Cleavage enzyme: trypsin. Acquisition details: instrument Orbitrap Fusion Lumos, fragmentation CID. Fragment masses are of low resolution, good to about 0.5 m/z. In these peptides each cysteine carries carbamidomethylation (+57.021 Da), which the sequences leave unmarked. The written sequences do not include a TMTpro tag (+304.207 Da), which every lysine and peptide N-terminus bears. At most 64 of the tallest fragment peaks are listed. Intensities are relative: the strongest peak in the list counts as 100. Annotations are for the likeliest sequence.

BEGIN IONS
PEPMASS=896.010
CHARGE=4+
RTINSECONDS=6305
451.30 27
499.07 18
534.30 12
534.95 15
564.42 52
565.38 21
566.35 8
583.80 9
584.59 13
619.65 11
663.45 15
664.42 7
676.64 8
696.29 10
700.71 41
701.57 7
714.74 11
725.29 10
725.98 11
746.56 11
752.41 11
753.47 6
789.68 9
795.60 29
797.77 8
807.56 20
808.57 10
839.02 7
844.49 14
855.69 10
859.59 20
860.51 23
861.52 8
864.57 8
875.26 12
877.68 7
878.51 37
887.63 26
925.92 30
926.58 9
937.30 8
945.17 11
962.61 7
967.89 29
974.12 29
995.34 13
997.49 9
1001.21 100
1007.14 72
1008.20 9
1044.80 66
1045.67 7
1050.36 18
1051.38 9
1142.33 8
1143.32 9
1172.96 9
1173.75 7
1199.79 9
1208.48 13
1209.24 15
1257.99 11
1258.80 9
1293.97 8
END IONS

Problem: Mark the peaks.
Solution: 451.30 y1 +K, 564.42 y2 +L, 663.45 y3 +V, 807.56 y5 +GS, 937.30 y11²⁺, 1172.96 y15²⁺, 1208.48 y16²⁺ +A, 1257.99 y17²⁺ +V, 839.02 y17³⁺, 746.56 b5, 859.59 b6 +I, 499.07 b7²⁺ +H, 534.30 b8²⁺ +A, 583.80 b9²⁺ +V, 619.65 b10²⁺ +A, 676.64 b11²⁺ +N, 797.77 b13²⁺ +NQ, 565.38 y2 M+1, 808.57 y5 M+1

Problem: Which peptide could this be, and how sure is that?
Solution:
#1 GTIGLIHAVANNQDKLEFEDGSVLK [99%]

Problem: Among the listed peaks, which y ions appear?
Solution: y1, y2, y3, y5, y11, y15, y16 and y17.

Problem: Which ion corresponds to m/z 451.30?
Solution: Ion: y1. m/z: 451.30. Corresponds to the last residue (K), charge 1+.